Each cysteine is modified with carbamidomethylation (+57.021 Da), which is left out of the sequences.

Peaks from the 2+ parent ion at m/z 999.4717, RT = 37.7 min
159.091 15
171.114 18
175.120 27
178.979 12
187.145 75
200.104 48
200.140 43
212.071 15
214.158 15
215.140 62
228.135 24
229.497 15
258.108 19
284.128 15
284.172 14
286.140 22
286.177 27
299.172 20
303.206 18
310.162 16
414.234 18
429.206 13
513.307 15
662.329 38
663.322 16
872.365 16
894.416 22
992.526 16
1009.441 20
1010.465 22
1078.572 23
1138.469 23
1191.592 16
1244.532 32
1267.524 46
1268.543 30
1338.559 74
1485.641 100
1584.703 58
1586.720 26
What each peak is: y11 = 1485.64; a2 = 187.15; y10 = 1338.56; b2 = 215.14; y12 = 1584.70; internal AQ = 200.10; y9 = 1267.52; internal QV-CO = 200.14; y1 = 175.12; b3 = 286.18; internal QV = 228.14; y8 = 1138.47; y6 = 894.42; y7 = 1009.44; internal AQV = 299.17; internal EQ = 258.11; b4 = 414.23; b5 = 513.31; imm(W) = 159.09
Suggested sequence: TIAQVFAEEDEWEQFR [99%]
Modifications: none
Error: +6.1 ppm
Explained intensity: 64%
Bonds covered: 10 of 15
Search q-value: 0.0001
Neutral mass: 1996.929 Da

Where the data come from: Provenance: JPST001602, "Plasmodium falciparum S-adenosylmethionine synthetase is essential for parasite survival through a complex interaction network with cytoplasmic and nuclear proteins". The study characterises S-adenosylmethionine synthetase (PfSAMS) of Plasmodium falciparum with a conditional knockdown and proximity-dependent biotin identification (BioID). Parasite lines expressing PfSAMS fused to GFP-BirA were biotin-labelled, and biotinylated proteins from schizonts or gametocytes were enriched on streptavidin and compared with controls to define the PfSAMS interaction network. Sample details: organism: Plasmodium falciparum; strain: NF54; extract: streptavidin pull-down of biotinylated proteins; method: nanoLC-MS/MS Orbitrap Exploris 480 DDA positive mode. Enzyme used for proteolysis: trypsin. Fragmentation type: HCD.